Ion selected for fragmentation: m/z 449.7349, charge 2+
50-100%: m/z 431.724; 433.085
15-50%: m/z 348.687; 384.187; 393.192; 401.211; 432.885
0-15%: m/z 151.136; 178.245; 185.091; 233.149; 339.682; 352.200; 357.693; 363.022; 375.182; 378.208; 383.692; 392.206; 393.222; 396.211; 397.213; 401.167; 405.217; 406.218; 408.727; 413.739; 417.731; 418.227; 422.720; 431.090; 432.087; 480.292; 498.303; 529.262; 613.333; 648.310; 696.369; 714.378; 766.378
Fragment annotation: 233.15: y2+ +TL, 498.30: y4+ +KH, 613.33: y5+ +D, 714.38: y6+ +T, 357.69: y6++, 406.22: y7++ +P, 185.09: b2+ +SP, 401.17: b4+ +TD, 529.26: b5+ +K, 384.19: b7++ +HT, 352.20: y3-H2O+, 480.29: y4-H2O+, 696.37: y6-H2O+, 348.69: y6-H2O++, 397.21: y7-H2O++, 648.31: b6-H2O+, 375.18: b7-H2O++
Top candidate: SPTDKHTL, very strong
Monoisotopic mass: 897.4556 Da
Mass error: -0.4 ppm
Share of listed intensity explained: 32%
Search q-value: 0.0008
Observed mass: 897.455 Da
Order not shown by the fragments: none

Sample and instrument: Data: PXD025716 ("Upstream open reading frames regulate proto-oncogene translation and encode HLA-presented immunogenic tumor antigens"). The sample was taken from Homo sapiens. Conditions of this sample: material: CD34-enriched hematopoietic progenitor cells from mobilized blood; clinical group: benign (no hematological malignancy); extract: HLA class I peptides (W6/32 immunoaffinity); method: nano-LC-MS/MS, Orbitrap Fusion Lumos, CID, positive. Take into account that no protease digestion was applied to these peptides. The technique used to fragment the peptides was CID.